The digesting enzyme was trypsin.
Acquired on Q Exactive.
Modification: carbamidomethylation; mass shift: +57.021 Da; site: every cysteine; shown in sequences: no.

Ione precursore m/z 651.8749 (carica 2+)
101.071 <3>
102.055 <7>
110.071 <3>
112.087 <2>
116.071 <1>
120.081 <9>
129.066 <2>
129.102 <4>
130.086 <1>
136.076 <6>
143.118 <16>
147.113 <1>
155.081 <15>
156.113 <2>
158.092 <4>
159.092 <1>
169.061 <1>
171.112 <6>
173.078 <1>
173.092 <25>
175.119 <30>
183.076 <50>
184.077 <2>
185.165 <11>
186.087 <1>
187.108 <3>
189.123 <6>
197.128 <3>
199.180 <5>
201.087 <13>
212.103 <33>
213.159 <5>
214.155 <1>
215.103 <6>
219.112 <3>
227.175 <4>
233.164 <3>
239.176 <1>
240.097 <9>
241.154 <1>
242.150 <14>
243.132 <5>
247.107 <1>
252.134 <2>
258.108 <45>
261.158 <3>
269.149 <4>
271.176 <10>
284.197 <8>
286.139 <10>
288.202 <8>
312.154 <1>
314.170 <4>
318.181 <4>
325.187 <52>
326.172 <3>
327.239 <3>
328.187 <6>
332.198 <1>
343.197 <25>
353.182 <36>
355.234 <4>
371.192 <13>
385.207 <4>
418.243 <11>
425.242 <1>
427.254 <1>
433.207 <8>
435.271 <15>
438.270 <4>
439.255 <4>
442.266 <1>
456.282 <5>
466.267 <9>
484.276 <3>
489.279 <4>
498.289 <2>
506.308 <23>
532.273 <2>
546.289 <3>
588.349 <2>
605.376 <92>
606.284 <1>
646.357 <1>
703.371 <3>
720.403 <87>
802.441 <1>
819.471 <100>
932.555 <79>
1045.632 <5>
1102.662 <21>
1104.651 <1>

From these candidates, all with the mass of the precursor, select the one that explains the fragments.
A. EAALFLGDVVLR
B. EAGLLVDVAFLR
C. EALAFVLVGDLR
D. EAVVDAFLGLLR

B; EAGLLVDVAFLR. Matches (b and y ions) = 6 for A, 14 for B, 7 for C and 4 for D.

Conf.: secure
Ion assignments: 175.119 (y1+ +R); 288.202 (y2+ +L); 435.271 (y3+ +F); 506.308 (y4+ +A); 605.376 (y5+ +V); 720.403 (y6+ +D); 819.471 (y7+ +V); 932.555 (y8+ +L); 1045.632 (y9+ +L); 1102.662 (y10+ +G); 201.087 (b2+ +EA); 258.108 (b3+ +G); 371.192 (b4+ +L); 484.276 (b5+ +L); 158.092 (y1-NH3+); 271.176 (y2-NH3+); 418.243 (y3-NH3+); 489.279 (y4-NH3+); 588.349 (y5-NH3+); 703.371 (y6-NH3+); 802.441 (y7-NH3+); 183.076 (b2-H2O+); 240.097 (b3-H2O+); 353.182 (b4-H2O+); 466.267 (b5-H2O+); 102.055 (a1+); 173.092 (a2+); 343.197 (a4+); 456.282 (a5+); 101.071 (internal AG-CO); 129.066 (internal AG); 143.118 (internal GL-CO); 171.112 (internal GL); 185.165 (internal LV-CO); 187.108 (internal VD-CO); 199.180 (internal LL-CO); 213.159 (internal LV); 215.103 (internal VD); 219.112 (internal AF); 227.175 (internal LL); 233.164 (internal FL-CO); 242.150 (internal AGL); 261.158 (internal FL); 284.197 (internal GLL); 286.139 (internal DVA); 314.170 (internal VDV); 318.181 (internal VAF); 328.187 (internal LVD); 332.198 (internal AFL); 355.234 (internal AGLL); 385.207 (internal VDVA); 427.254 (internal LVDV); 433.207 (internal DVAF); 112.087 (immonium R-NH3); 120.081 (immonium F); 184.077 (b2-H2O+ iso1)